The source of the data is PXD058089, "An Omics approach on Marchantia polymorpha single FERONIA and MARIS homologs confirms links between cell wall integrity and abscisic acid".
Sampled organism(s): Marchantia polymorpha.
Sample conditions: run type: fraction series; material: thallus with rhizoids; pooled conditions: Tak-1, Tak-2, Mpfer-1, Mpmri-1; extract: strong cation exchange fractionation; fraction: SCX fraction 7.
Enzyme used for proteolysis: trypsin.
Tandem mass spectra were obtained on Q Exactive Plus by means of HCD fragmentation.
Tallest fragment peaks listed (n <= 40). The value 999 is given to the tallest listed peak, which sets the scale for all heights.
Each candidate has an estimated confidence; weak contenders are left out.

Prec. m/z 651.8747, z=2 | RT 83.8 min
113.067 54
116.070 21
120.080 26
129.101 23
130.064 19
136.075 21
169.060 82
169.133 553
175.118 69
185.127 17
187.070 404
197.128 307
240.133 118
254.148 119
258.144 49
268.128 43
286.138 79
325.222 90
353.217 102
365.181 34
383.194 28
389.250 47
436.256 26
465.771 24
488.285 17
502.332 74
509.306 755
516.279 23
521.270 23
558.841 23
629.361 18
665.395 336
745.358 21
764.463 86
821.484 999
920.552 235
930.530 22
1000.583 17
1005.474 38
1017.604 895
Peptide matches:
#1 EGVPVGVYLTLR: near certain, 99%
Precursor mass error: +0.4 ppm | Matched intensity: 91% | Neutral mass: 1301.735 Da
Ions assigned:
imm. Y: 136.075
b2-H2O: 169.060
VP-CO internal: 169.133
y1: 175.118
b2: 187.070
VP internal: 197.128
GVP internal: 254.148
a3: 258.144
b3-H2O: 268.128
b3: 286.138
GVPV internal: 353.217
b4-H2O: 365.181
b4: 383.194
y3: 389.250
y4: 502.332
y9++: 509.306
PVGVY internal: 516.279
b6-H2O: 521.270
y10++: 558.841
PVGVYL internal: 629.361
y5: 665.395
y6: 764.463
y7: 821.484
y8: 920.552
y9-NH3: 1000.583
y9: 1017.604